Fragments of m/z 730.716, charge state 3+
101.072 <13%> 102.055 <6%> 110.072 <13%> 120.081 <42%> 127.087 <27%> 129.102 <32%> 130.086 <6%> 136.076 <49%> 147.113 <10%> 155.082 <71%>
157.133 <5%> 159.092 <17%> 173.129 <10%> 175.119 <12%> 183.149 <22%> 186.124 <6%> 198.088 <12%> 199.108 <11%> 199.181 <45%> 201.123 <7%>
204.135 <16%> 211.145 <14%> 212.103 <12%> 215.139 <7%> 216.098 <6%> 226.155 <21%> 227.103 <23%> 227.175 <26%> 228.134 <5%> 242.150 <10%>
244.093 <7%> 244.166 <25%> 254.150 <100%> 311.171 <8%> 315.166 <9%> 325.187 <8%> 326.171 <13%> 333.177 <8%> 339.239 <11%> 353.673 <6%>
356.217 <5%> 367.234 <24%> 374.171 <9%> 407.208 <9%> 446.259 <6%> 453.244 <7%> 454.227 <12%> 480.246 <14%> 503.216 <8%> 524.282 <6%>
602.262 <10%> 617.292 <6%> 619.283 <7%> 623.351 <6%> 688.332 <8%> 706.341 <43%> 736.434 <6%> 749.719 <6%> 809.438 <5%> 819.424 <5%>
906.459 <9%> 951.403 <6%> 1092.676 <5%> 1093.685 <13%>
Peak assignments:
147.113 y1 +K
204.135 y2 +G
333.177 y3 +E
480.246 y4 +F
706.341 y6 +PE
353.673 y6 2+
819.424 y7 +L
906.459 y8 +S
227.175 b2 +LL
356.217 b3 +E
809.438 b7
129.102 y1-H2O
130.086 y1-NH3
186.124 y2-H2O
315.166 y3-H2O
688.332 y6-H2O
199.181 a2
326.171 internal PID
374.171 internal PEF
454.227 internal PIDQ
503.216 internal PEFE
617.292 internal PIDQY
101.072 Imm-Q
102.055 Imm-E
120.081 Imm-F
136.076 Imm-Y
Interpretation: LLEPIDQYAIQSLPEFEGK - very strong
Mods: none | Cleavages seen: 10 of 18 | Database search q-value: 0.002 | Specificity: one end was not made by the enzyme

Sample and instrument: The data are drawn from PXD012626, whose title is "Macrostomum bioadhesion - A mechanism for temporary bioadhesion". Sample organism: Macrostomum lignano. The sample: strain: DV1. For digestion, trypsin was used. Which instrument and fragmentation? Q Exactive and HCD.